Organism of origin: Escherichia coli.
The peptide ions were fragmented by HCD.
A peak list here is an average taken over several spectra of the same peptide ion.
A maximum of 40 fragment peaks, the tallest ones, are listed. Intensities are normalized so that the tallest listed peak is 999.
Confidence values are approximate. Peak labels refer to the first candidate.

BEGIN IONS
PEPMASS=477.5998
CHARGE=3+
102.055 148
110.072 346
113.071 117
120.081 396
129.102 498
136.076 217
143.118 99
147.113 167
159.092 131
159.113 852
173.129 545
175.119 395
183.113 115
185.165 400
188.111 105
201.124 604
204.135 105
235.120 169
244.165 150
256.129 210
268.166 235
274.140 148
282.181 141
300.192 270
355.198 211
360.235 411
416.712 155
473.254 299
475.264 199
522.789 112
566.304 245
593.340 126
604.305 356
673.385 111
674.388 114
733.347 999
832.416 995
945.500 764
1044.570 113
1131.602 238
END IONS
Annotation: 175.119 (y1), 360.235 (y3), 475.264 (y4), 604.305 (y5), 733.347 (y6), 832.416 (y7), 416.712 (y7²⁺), 945.500 (y8), 473.254 (y8²⁺), 1044.570 (y9), 522.789 (y9²⁺), 1131.602 (y10), 566.304 (y10²⁺), 201.124 (b2), 300.192 (b3), 183.113 (b2-H2O), 282.181 (b3-H2O), 173.129 (a2), 256.129 (int(SVS-H2O)), 274.140 (int(SVS)), 102.055 (Imm-E)
Best match: LSVSVLVEEDGKR (near certain)
PTMs: none
Calculated mass: 1429.7777 Da
Bonds covered: 10 of 12
Source protein: Metalloprotease TldD (tldD, P0AGG8)
Organism: Escherichia coli
Residues whose order the peaks leave open: L1-S2, G11-K12